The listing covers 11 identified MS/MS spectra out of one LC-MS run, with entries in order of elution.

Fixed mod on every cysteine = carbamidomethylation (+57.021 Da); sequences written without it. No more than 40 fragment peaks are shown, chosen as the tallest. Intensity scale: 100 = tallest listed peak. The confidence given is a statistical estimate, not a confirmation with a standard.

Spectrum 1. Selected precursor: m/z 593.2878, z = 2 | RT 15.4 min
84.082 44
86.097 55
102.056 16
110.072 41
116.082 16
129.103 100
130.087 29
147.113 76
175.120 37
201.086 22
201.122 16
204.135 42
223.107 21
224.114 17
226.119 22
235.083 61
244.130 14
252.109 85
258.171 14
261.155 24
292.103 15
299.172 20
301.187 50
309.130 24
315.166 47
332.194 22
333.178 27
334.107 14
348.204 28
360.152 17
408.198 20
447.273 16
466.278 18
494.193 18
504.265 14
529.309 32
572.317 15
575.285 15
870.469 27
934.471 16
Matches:
1. NHGVIM(ox)ADANK: 99%
Precursor error: +0.2 ppm
Share of listed intensity explained: 62%
Bonds covered: 6 of 10
Organism: Caenorhabditis elegans
Observed mass: 1184.561 Da
Stretches of unproven order: N1-H2, I5-D8
Fragment ions:
129.10,y1-H2O
252.11,b2
147.11,y1
235.08,b2-NH3
86.10,immonium L/I
315.17,y3-NH3
84.08,immonium K-NH3
110.07,immonium H
130.09,y1-NH3
870.47,y9-CH4SO
261.16,y2
309.13,b3
332.19,y3
408.20,b4
224.11,a2
934.47,y9
292.10,b3-NH3
504.27,b5-NH3
244.13,y2-NH3
334.11,M(ox)AD internal

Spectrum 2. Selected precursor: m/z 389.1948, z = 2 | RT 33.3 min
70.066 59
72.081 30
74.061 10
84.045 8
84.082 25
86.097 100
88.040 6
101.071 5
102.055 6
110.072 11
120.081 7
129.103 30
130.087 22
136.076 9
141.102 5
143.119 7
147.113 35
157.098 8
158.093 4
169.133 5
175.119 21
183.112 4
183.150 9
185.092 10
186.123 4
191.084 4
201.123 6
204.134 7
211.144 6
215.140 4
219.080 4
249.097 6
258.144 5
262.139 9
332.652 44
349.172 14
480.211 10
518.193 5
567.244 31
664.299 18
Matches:
1. LPSMSDK: 99%
Precursor error: +1.6 ppm
Share of listed intensity explained: 73%
Bonds covered: 6 of 6
Observed mass: 776.375 Da
Stretches of unproven order: none
Fragment ions:
86.10,immonium L/I
70.07,immonium P
332.65,y6^2
147.11,y1
567.24,y5
129.10,y1-H2O
84.08,immonium K-NH3
130.09,y1-NH3
664.30,y6
349.17,y3
185.09,PS internal
480.21,y4
262.14,y2
183.15,a2
157.10,PS-CO internal
88.04,immonium D
211.14,b2
518.19,PSMSD internal
219.08,SM internal
191.08,SM-CO internal

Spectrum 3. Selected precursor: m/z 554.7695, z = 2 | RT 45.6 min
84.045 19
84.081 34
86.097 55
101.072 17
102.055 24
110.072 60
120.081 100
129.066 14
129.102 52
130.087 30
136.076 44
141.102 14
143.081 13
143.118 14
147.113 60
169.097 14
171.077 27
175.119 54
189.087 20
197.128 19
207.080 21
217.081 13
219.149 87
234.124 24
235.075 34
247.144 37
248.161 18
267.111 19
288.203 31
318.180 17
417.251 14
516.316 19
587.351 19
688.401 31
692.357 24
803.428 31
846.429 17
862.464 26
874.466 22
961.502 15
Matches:
1. M(ox)SADTAVELR: 99%
Precursor error: +1.3 ppm
Share of listed intensity explained: 35%
Bonds covered: 9 of 9
Organism: Caenorhabditis elegans
Observed mass: 1107.524 Da
Stretches of unproven order: none
Fragment ions:
86.10,immonium L/I
175.12,y1
235.08,b2
688.40,y6
803.43,y7
288.20,y2
171.08,b2-CH4SO
102.06,immonium E
874.47,y8
207.08,a2
516.32,y4
84.05,immonium E-H2O
587.35,y5
961.50,y9
417.25,y3

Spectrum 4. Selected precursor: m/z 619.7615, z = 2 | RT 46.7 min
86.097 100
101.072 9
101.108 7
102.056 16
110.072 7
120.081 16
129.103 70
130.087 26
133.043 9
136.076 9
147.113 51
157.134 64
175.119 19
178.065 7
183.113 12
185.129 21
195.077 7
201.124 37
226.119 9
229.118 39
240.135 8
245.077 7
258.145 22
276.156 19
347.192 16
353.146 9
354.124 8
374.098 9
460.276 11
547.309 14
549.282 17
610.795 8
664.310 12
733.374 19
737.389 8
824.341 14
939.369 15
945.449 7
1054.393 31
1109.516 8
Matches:
1. ALDDCDTCIR: 99%
Precursor error: +1.4 ppm
Share of listed intensity explained: 38%
Bonds covered: 6 of 9
Organism: Caenorhabditis elegans
Observed mass: 1237.508 Da
Stretches of unproven order: A1-L2, T7-I9
Fragment ions:
86.10,immonium L/I
157.13,a2
1054.39,y8
185.13,b2
175.12,y1
549.28,y4
939.37,y7
824.34,y6
664.31,y5
133.04,immonium C(cam)
Further peaks fit a co-eluting peptide: LDEM(ox)DASLAEK (2+), giving y1 147.11, b2 229.12, y2 276.16, y3 347.19, y4 460.28, y5 547.31, y7 733.37

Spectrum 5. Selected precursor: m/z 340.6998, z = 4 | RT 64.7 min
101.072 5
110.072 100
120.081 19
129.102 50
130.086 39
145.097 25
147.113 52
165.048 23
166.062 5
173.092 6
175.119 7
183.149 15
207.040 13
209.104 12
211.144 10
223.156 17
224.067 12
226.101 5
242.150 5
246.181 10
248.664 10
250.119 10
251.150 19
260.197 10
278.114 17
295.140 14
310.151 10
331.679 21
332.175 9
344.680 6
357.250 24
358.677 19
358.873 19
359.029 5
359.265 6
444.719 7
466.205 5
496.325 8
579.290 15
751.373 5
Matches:
1. LTAHLDNVHIVK: 90%
Precursor error: +2.2 ppm
Share of listed intensity explained: 46%
Bonds covered: 5 of 11
Organism: Caenorhabditis elegans
Observed mass: 1358.770 Da
Stretches of unproven order: L1-A3, H4-V8
Fragment ions:
110.07,immonium H
147.11,y1
129.10,y1-H2O
130.09,y1-NH3
358.87,y9^3
246.18,y2
310.15,TAH internal
248.66,y4^2
496.33,y4
359.27,y3
466.21,DNVH internal

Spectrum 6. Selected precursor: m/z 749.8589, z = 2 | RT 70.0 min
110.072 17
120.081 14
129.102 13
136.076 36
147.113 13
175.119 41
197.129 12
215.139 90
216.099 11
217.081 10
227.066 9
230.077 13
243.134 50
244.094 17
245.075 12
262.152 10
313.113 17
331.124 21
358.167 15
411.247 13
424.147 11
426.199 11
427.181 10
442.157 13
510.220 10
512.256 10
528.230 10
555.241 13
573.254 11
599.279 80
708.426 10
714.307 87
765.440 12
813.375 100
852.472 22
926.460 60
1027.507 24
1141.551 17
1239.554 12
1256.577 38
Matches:
1. LEDNTLVDSSYSR: 99%
Precursor error: +5.7 ppm
Share of listed intensity explained: 77%
Bonds covered: 9 of 12
Organism: Caenorhabditis elegans
Observed mass: 1497.703 Da
Stretches of unproven order: L1-E2, S9-Y11
Fragment ions:
813.38,y7
215.14,a2
714.31,y6
599.28,y5
926.46,y8
243.13,b2
175.12,y1
1256.58,y11
136.08,immonium Y
1027.51,y9
331.12,DNT internal
1141.55,y10
313.11,DNT-H2O internal
555.24,b5-H2O
230.08,DN internal
245.08,ED internal
1239.55,y11-NH3
573.25,b5
216.10,NT internal
262.15,y2
217.08,ED-CO internal
227.07,ED-H2O internal

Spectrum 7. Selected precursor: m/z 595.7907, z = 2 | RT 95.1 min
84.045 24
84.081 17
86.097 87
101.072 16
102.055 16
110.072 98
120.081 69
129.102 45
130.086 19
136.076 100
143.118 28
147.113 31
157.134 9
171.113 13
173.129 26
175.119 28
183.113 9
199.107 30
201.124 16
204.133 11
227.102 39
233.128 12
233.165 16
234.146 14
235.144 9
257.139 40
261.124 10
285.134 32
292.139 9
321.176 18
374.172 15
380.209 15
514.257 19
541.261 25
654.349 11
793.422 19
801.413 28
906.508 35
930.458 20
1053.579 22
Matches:
1. YPEFLGYSSK: 99%
Precursor error: +1.1 ppm
Share of listed intensity explained: 63%
Bonds covered: 8 of 9
Organism: Caenorhabditis elegans
Observed mass: 1189.567 Da
Stretches of unproven order: G6-Y7
Fragment ions:
136.08,immonium Y
86.10,immonium L/I
120.08,immonium F
129.10,y1-H2O
227.10,PE internal
147.11,y1
199.11,PE-CO internal
801.41,y7
143.12,LG-CO internal
541.26,y5
84.05,immonium E-H2O
930.46,y8
130.09,y1-NH3
514.26,y9^2
321.18,y3
84.08,immonium K-NH3
102.06,immonium E
374.17,PEF internal
234.15,y2
171.11,LG internal
233.13,a2
654.35,y6
261.12,b2

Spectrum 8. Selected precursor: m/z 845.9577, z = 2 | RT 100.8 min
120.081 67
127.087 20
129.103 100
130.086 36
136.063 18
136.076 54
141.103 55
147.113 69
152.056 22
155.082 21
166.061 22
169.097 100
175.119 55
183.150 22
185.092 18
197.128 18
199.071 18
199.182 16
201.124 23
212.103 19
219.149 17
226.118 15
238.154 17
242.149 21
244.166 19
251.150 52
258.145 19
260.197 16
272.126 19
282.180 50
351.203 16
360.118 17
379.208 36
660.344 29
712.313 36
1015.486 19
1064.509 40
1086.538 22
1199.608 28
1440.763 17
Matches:
1. IHQILANWPTENVR: 90%
Precursor error: +3.4 ppm
Share of listed intensity explained: 18%
Bonds covered: 6 of 13
Organism: Caenorhabditis elegans
Observed mass: 1689.901 Da
Stretches of unproven order: I1-H2, N7-V13
Fragment ions:
175.12,y1
251.15,b2
379.21,b3
1199.61,y10
1086.54,y9
1015.49,y8
1440.76,y12

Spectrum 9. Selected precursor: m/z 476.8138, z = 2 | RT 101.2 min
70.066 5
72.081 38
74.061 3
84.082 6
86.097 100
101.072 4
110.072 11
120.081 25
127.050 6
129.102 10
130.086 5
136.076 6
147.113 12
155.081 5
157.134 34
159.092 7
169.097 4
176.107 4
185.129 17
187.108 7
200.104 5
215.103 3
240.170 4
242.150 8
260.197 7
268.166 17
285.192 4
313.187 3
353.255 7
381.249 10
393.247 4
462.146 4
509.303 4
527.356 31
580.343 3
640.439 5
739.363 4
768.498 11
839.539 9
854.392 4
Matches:
1. IAGALPGIIK: 99%
Precursor error: +1.4 ppm
Share of listed intensity explained: 67%
Bonds covered: 8 of 9
Organism: Caenorhabditis elegans
Observed mass: 951.613 Da
Stretches of unproven order: P6-G7
Fragment ions:
86.10,immonium L/I
157.13,a2
527.36,y5
185.13,b2
268.17,LPG internal
147.11,y1
768.50,y8
129.10,y1-H2O
381.25,LPGI internal
839.54,y9
242.15,b3
260.20,y2
84.08,immonium K-NH3
70.07,immonium P
130.09,y1-NH3
640.44,y6
200.10,AGA internal
155.08,PG internal
285.19,a4
313.19,b4
580.34,b7

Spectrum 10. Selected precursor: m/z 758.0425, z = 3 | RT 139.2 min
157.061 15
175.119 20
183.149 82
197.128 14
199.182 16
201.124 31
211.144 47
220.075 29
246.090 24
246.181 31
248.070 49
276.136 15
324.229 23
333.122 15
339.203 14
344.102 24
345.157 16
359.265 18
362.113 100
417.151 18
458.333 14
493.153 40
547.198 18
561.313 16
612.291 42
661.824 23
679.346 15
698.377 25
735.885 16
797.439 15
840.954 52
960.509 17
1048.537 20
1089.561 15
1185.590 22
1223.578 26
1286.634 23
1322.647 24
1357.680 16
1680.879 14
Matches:
1. CSNMVPILATHMNTEDVLVK: 99%
Precursor error: -0.2 ppm
Share of listed intensity explained: 65%
Bonds covered: 12 of 19
Organism: Caenorhabditis elegans
Observed mass: 2271.106 Da
Stretches of unproven order: C1-S2, P6-I7, M12-D16, V19-K20
Fragment ions:
362.11,b3
183.15,PI-CO internal
840.95,y15^2
248.07,b2
211.14,PI internal
493.15,b4
246.18,y2
220.08,a2
246.09,NM internal
344.10,b3-H2O
1286.63,y11
324.23,PIL internal
1185.59,y10
1048.54,y9
359.27,y3
735.89,y13^2
345.16,NMV internal
1357.68,y12
679.35,y12^2
333.12,SNM internal
197.13,VP internal
458.33,y4
Further peaks fit a co-eluting peptide: EVPIQANTDTLEYVHTVWR (3+), giving y1 175.12, y4 561.31, y5 698.38, y6 797.44, y7 960.51

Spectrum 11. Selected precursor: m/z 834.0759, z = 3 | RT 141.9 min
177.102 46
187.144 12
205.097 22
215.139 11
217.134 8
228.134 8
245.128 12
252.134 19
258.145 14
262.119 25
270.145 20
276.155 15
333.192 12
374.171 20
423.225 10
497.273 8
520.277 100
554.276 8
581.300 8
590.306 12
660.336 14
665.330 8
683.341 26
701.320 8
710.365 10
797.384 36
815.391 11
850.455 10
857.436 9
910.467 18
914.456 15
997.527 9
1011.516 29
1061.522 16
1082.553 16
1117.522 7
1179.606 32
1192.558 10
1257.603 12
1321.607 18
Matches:
1. GFGVM(ox)LGHVFMEPATINYPFEK: 99%
Precursor error: +3.7 ppm
Share of listed intensity explained: 92%
Bonds covered: 15 of 21
Organism: Caenorhabditis elegans
Observed mass: 2499.206 Da
Stretches of unproven order: G1-F2, V4-H8, E21-K22
Fragment ions:
520.28,y4
177.10,a2
797.38,y6
1179.61,y10
1011.52,y8
683.34,y5
262.12,b3
205.10,b2
374.17,PFE internal
270.15,PAT internal
252.13,PAT-H2O internal
910.47,y7
1321.61,b12
1082.55,y9
1061.52,b10
276.16,y2
914.46,b9
660.34,PATINY internal
258.15,y2-H2O
590.31,y10^2
187.14,TI-CO internal
245.13,PF internal
1257.60,b12-CH4SO
815.39,b8
215.14,TI internal
1192.56,b11
423.23,y3
850.46,b9-CH4SO
997.53,b10-CH4SO
217.13,PF-CO internal
581.30,y10-H2O^2
665.33,y5-H2O
228.13,IN internal
497.27,PATIN internal

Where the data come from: Species in the dataset: Caenorhabditis elegans and Homo sapiens. Enzyme used for proteolysis: trypsin. The instrument was Q Exactive HF, and the fragmentation method was HCD.